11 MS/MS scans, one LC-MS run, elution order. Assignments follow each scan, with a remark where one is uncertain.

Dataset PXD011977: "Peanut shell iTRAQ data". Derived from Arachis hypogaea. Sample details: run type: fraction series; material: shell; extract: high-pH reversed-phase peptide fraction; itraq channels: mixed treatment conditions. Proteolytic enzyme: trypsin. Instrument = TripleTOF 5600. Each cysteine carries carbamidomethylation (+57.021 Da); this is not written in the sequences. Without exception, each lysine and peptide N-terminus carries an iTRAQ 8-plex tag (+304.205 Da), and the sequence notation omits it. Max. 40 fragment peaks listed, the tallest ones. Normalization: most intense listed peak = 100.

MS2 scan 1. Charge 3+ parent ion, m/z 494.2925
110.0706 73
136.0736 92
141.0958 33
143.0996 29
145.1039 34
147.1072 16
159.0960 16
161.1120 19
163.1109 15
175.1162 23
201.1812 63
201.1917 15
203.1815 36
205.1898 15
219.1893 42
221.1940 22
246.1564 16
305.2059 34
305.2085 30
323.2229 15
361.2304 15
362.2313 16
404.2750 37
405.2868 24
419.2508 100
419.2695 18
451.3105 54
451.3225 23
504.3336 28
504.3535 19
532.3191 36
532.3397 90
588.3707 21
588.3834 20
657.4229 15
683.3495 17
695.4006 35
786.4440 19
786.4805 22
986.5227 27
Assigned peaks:
mz,ion
451.3225,y1
588.3834,y2
786.4805,y4
419.2508,b1
532.3397,b2
695.4006,b3
504.3535,a2
110.0706,imm(H)
136.0736,imm(Y)
Candidate: NLYPTHK - moderate

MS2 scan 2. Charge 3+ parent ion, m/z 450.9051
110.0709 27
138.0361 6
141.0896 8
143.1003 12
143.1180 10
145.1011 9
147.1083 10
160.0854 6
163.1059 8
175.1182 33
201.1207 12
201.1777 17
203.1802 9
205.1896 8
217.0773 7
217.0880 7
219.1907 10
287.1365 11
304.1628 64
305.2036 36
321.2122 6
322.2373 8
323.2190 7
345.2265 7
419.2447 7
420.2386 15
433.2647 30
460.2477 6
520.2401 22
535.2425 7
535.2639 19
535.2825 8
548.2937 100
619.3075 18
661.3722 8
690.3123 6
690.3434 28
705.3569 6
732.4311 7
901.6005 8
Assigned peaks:
mz,ion
175.1182,y1
304.1628,y2
520.2401,y4
619.3075,y5
690.3434,y6
433.2647,b1
548.2937,b2
661.3722,b3
732.4311,b4
287.1365,y2-NH3
Candidate: QDIAVTDER - high
Modifications: only the fixed ones; Calculated monoisotopic mass: 1349.7094 Da; Mass error: -11.7 ppm; Taxon: Arachis hypogaea

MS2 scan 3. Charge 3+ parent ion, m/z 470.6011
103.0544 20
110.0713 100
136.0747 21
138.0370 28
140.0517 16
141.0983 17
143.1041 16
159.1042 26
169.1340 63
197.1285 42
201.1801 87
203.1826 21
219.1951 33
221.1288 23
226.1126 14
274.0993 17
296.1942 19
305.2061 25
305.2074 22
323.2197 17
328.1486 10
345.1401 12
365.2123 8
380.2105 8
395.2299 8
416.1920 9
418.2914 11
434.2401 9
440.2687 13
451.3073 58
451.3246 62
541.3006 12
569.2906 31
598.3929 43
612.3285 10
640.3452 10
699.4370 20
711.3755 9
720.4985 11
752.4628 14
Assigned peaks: no ion series assigned
Candidate: no confident match

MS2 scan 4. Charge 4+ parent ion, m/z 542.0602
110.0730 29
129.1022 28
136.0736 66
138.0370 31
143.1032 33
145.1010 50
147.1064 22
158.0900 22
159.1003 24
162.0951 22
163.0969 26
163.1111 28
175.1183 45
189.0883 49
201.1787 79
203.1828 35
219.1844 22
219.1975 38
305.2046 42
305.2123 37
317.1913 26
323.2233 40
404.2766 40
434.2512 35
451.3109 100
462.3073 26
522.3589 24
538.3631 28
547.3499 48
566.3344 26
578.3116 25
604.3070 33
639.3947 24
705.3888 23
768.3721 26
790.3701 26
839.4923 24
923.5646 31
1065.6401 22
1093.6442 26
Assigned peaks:
mz,ion
175.1183,y1
317.1913,y3
159.1003,y3^2
604.3070,y6
923.5646,b3
547.3499,b5^2
639.3947,b7^2
158.0900,y1-NH3
305.2123,intact tag
Candidate: KADIGIAVANATDAAR - low

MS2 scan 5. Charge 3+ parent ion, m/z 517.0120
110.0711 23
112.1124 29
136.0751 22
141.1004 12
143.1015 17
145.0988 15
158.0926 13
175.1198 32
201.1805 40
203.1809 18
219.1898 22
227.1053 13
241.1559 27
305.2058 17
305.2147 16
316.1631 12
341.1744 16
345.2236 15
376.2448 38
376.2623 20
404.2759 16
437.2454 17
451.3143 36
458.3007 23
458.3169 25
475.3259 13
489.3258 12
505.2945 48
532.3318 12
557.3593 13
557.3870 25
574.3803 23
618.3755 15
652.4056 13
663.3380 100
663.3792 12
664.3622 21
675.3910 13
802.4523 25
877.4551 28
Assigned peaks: no ion series assigned
Candidate: no confident match

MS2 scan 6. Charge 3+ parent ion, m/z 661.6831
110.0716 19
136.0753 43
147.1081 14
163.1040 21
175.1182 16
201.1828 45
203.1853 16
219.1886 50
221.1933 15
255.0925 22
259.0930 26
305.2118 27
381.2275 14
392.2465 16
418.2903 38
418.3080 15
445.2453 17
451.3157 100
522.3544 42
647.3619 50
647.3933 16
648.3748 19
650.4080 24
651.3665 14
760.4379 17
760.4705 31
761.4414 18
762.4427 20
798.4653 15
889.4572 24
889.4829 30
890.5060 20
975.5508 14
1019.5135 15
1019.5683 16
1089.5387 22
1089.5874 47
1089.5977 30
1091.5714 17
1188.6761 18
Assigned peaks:
mz,ion
451.3157,y1
650.4080,y4
647.3619,b4
1019.5135,b8
761.4414,y6-NH3
381.2275,y6-NH3^2
305.2118,intact tag
Candidate: AAAEAADDADGAAAGK - very low; else LNAGNFGEDVRVMTR - very low

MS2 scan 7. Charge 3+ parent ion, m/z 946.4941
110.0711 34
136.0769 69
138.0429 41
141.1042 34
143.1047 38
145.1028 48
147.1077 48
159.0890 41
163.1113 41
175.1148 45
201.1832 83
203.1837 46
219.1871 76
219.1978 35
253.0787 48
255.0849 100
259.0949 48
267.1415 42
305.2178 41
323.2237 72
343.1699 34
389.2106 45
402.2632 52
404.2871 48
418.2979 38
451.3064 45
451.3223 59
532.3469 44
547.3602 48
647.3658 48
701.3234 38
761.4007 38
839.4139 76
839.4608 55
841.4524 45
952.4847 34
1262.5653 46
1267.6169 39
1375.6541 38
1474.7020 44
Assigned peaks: no ion series assigned
Candidate: unassigned

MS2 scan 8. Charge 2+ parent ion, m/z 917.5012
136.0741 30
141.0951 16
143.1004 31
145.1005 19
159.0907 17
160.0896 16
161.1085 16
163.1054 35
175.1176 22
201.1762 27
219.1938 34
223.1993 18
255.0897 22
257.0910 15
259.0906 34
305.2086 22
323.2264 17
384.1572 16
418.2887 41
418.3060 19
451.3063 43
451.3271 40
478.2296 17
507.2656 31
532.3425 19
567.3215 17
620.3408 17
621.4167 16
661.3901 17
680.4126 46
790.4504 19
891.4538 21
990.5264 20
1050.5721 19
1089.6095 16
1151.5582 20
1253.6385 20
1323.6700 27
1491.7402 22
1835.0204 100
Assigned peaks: no ion series assigned
Candidate: none found

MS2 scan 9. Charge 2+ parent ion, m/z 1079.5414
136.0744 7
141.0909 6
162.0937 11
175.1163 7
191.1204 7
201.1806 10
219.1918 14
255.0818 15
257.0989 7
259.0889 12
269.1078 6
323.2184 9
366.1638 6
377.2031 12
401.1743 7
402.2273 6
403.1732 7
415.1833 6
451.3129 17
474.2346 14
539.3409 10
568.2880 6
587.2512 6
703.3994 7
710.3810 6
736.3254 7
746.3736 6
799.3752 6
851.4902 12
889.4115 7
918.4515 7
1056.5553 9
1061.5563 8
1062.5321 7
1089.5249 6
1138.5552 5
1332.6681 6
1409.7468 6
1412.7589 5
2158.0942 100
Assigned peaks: no ion series assigned
Candidate: unassigned

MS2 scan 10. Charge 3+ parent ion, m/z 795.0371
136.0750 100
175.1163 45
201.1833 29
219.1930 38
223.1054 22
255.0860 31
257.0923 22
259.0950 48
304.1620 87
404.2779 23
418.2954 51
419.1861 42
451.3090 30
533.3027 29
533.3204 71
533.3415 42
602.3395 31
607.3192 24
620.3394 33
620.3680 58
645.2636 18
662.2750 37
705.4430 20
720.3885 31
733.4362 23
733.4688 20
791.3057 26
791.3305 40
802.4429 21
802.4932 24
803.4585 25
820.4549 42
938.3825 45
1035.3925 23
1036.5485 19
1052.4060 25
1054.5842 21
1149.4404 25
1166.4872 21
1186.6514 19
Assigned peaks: no ion series assigned
Candidate: unidentified

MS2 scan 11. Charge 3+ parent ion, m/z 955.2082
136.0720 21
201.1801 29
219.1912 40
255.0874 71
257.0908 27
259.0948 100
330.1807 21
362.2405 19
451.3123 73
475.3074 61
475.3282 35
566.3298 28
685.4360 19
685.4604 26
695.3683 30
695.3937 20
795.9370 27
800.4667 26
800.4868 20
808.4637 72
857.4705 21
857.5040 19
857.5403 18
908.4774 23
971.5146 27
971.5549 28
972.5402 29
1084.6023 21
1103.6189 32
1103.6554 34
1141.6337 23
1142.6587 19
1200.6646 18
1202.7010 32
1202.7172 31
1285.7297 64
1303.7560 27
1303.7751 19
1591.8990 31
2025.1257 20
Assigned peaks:
mz,ion
451.3123,y1
857.5040,y5
971.5549,y6
1084.6023,y14^2
1141.6337,y15^2
Candidate: YNNDSHNVLKVNATSFK - low